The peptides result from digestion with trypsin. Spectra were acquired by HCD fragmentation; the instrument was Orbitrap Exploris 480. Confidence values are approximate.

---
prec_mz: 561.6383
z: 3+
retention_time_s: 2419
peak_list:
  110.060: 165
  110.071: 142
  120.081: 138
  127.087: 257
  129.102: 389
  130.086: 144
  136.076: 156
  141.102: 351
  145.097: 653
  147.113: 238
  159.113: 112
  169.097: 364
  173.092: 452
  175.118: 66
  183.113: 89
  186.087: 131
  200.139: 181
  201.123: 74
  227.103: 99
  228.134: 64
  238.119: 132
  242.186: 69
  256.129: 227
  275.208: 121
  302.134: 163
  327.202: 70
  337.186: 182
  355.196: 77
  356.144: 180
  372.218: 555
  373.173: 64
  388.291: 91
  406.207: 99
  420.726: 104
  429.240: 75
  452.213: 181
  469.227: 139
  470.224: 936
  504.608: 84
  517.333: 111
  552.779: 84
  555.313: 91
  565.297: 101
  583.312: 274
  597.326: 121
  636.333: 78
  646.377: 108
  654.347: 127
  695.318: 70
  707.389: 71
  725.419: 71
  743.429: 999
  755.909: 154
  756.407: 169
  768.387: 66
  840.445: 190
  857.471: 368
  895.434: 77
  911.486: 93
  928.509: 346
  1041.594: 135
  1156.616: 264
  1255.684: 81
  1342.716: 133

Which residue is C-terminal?
That is lysine (K).

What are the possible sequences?
ATPASVDIANPEELKK
Conf.: very high

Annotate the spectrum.
y1-H2O+ at 129.102; y1-NH3+ at 130.086; int. PA-CO at 141.102; a2+ at 145.097; y1+ at 147.113; int. PA at 169.097; b2+ at 173.092; int. AN at 186.087; int. PE at 227.103; int. PAS-H2O at 238.119; int. LK at 242.186; int. PAS at 256.129; y2+ at 275.208; int. SVD at 302.134; int. PASV at 355.196; int. PEE at 356.144; y6++ at 372.218; int. ASVD at 373.173; y3+ at 388.291; y7-NH3++ at 420.726; y7++ at 429.240; int. PEEL at 469.227; int. PASVD at 470.224; y4+ at 517.333; int. PASVDI at 583.312; int. PEELK at 597.326; y5+ at 646.377; y13++ at 707.389; y6-H2O+ at 725.419; y6+ at 743.429; y14++ at 755.909; y14++ iso1 at 756.407; y7-NH3+ at 840.445; y7+ at 857.471; y8-NH3+ at 911.486; y8+ at 928.509; y9+ at 1041.594; y10+ at 1156.616; y11+ at 1255.684; y12+ at 1342.716

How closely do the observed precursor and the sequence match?
The deviation from the calculated m/z of 561.6368 is +2.6 ppm.